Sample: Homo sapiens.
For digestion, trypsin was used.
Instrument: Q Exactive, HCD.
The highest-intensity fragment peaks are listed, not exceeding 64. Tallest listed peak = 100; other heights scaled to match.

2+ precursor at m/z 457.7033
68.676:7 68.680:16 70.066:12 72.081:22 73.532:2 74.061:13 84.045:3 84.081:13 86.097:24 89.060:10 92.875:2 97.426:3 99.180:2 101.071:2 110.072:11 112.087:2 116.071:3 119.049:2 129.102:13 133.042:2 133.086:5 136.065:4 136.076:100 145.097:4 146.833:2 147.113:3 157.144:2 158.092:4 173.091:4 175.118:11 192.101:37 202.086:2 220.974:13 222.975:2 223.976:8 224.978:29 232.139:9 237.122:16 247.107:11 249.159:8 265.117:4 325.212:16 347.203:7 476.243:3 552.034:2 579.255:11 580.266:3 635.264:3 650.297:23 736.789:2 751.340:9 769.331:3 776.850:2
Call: YTACETAR
Estimated probability: 0.99
PTMs: none
Theoretical neutral mass: 913.3964 Da
Error: -4.7 ppm
Intensity explained: 41%
Bond coverage: 6 of 7
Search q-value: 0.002
Protein match: Prothrombin (F2, P00734)
Taxon: Homo sapiens
Order not fixed by the main ion series: T6-A7
Annotation: imm T (74.06); imm E-H2O (84.05); imm R-NH3 (112.09); imm Y (136.08); y(1)-NH3 (158.09); y(1) (175.12); a(2) (237.12); b(2)-H2O (247.11); b(2) (265.12); y(3) (347.20); y(4) (476.24); y(5) (579.26); y(6) (650.30); y(7) (751.34)